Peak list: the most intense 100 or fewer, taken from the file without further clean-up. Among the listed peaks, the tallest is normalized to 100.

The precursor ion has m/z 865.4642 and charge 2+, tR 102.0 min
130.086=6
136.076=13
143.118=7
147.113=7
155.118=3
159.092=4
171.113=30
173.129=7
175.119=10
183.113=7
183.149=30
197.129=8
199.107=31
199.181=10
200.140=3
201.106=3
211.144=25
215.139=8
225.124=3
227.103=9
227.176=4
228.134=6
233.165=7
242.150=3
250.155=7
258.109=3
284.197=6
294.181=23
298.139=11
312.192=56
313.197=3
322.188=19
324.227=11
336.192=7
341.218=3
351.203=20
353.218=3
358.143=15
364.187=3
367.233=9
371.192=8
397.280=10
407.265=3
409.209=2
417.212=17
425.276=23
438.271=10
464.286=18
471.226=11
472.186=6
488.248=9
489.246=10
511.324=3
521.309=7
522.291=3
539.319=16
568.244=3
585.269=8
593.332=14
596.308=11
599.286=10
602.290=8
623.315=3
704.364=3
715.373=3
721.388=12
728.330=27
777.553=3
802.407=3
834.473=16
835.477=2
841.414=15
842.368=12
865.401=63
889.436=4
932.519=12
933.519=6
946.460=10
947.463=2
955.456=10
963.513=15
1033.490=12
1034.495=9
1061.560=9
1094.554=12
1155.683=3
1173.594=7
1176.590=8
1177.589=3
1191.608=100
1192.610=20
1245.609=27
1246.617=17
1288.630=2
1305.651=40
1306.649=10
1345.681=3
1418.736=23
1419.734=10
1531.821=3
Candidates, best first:
1) TPILNPMELQEIGFK - 0.99
Modified residues: none
Molecular formula: C79H128N18O23S
Precursor error: +1.0 ppm
Matched intensity: 63%
Cleavages seen: 13 of 14
Species: Cajanus cajan
Measured neutral mass: 1728.914 Da
Assignments: 130.086 = y1-NH3, 147.113 = y1, 171.113 = a2, 183.149 = PI-CO internal, 199.107 = b2, 199.181 = IL-CO internal, 200.140 = LN-CO internal, 211.144 = PI internal, 227.176 = IL internal, 228.134 = LN internal, 242.150 = LQ internal, 258.109 = QE internal, 284.197 = a3, 294.181 = y2, 312.192 = b3, 313.197 = b3 iso1, 324.227 = PIL internal, 341.218 = ILN internal, 351.203 = y3, 358.143 = PME internal, 371.192 = ELQ internal, 397.280 = a4, 407.265 = b4-H2O, 425.276 = b4, 438.271 = PILN internal, 464.286 = y4, 471.226 = PMEL internal, 472.186 = NPME internal, 511.324 = a5, 521.309 = b5-H2O, 522.291 = b5-NH3, 539.319 = b5, 593.332 = y5, 596.308 = y10²⁺, 599.286 = PMELQ internal, 704.364 = y6-NH3, 721.388 = y6, 728.330 = PMELQE internal, 834.473 = y7, 835.477 = y7 iso1, 963.513 = y8, 1094.554 = y9, 1173.594 = y10-H2O, 1191.608 = y10, 1192.610 = y10 iso1, 1288.630 = y11-NH3, 1305.651 = y11, 1306.649 = y11 iso1, 1418.736 = y12, 1419.734 = y12 iso1, 1531.821 = y13

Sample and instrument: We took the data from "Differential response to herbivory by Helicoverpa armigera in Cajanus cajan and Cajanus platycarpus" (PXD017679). Organism(s): Cajanus cajan. Conditions of this sample: material: leaf. The protein sample was treated with trypsin for digestion. Mass spectrometer: Q Exactive HF.